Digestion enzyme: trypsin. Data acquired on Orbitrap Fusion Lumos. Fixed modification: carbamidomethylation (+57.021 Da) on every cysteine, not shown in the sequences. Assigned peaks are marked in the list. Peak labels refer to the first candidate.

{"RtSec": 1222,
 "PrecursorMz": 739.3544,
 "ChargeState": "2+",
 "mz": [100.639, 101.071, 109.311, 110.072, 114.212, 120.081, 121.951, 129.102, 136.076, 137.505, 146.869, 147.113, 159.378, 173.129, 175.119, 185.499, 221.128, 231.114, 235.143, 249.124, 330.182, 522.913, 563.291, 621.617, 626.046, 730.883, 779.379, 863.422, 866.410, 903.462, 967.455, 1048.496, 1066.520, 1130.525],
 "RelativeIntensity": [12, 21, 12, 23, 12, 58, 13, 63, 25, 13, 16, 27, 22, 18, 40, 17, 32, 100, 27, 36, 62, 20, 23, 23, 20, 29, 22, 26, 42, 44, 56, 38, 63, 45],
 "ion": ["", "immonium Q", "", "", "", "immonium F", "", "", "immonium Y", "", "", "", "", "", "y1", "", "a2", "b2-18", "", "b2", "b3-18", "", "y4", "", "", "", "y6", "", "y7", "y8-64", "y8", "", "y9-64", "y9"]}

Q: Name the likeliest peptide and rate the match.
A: FTVYTSSELQM(ox)R
Match confidence: secure, 99%
Competing matches: none in contention